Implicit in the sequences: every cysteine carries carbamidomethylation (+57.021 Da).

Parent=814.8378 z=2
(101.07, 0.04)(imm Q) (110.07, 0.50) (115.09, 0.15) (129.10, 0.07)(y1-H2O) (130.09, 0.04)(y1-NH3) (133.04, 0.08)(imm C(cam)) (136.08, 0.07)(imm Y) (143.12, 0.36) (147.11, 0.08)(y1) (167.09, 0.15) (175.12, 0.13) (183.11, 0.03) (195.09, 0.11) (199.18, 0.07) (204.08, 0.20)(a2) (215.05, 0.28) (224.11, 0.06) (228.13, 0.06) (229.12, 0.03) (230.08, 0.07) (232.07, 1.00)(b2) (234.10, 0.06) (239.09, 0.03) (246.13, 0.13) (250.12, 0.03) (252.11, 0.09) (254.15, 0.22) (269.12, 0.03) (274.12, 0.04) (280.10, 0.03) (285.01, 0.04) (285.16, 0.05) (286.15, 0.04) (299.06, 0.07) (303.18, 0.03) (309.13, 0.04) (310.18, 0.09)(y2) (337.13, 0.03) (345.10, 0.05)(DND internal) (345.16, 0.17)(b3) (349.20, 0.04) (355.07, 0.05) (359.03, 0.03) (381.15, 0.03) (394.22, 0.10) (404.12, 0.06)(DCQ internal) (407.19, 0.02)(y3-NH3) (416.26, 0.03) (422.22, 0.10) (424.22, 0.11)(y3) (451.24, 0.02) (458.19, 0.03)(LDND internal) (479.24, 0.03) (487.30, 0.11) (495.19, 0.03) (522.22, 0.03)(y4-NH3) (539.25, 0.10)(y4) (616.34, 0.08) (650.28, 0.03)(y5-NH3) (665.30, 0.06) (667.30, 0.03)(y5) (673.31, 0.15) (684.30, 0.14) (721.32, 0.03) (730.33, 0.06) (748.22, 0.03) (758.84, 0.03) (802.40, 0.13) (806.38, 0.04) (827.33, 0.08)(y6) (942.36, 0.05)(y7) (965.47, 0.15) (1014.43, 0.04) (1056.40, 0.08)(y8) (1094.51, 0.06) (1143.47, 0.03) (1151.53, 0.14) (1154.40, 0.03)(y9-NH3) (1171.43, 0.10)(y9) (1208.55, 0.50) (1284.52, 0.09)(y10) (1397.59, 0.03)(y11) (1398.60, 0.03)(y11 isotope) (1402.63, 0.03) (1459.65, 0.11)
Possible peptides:
1) ACILDNDCQDNYK	0.99
Formula: C65H101N19O26S2 | Matched intensity: 34% | Backbone bonds with an ion: 11 of 12 | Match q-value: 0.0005 | Neutral mass: 1627.661 Da

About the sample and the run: This sample is of Rattus norvegicus origin. The sample was digested using trypsin.